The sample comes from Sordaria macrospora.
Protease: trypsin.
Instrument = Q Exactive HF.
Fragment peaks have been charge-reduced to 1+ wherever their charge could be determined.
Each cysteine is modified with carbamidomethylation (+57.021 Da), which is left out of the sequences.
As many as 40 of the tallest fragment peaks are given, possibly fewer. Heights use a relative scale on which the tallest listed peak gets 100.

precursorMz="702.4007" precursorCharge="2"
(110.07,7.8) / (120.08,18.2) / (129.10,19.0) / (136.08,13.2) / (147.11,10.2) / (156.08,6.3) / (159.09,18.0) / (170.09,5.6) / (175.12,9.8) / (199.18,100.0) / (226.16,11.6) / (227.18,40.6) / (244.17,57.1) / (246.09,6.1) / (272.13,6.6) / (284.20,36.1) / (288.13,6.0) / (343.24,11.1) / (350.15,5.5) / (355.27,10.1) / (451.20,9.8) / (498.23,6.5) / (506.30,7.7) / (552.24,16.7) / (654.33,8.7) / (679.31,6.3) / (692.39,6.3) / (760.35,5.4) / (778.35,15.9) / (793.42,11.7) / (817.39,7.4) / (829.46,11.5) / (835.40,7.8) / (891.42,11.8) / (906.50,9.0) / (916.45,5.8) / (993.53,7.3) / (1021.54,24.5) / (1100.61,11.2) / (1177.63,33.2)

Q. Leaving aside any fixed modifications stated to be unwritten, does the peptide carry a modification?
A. Modifications to report: none.

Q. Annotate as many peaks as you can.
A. 129.10 y1-H2O | 136.08 Y immonium | 147.11 y1 | 159.09 W immonium | 199.18 a2 | 226.16 y2-H2O | 227.18 b2 | 244.17 y2 | 272.13 int. GVD | 284.20 b3 | 288.13 int. TW | 343.24 y3 | 350.15 int. WY | 451.20 int. TWY | 506.30 y4 | 692.39 y5 | 793.42 y6 | 1021.54 y8 | 1177.63 y10

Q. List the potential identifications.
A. LLGVDLTWYVPK
Confidence: confident, 99%
Alternative assignments: -

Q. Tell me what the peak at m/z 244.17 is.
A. The ion y2 gives the peak at m/z 244.17; it corresponds to the last 2 residues (PK), charge 1+.

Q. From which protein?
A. Glycosyl transferase family 1 domain-containing protein (SMACR_05699, A0A8S8ZNX9), residues 432 to 443.